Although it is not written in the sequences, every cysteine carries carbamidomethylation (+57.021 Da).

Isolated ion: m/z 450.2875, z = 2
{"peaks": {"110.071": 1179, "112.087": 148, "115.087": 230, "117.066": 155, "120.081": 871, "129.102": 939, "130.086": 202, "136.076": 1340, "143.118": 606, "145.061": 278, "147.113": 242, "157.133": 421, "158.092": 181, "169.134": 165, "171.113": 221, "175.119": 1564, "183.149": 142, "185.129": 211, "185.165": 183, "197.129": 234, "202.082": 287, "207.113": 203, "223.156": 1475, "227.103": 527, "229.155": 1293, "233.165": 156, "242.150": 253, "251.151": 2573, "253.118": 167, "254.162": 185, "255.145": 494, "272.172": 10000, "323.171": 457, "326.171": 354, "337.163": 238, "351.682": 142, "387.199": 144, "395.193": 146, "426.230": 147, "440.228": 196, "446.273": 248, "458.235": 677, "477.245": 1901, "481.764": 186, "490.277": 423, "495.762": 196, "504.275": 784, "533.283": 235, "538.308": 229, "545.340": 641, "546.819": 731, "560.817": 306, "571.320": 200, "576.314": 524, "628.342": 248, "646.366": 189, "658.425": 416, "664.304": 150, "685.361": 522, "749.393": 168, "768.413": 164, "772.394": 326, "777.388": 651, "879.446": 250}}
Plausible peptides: {"AAVIVATVR": "70%"}
Neutral mass: 898.560 Da
Assigned peaks:
112.087: Imm-R-17
115.087: a2
158.092: y1-17
175.119: y1
242.150: b3
446.273: y4
545.340: y5
658.425: y6

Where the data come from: Digestion: trypsin. Fragmentation was carried out by HCD, with Orbitrap Exploris 480 as the instrument.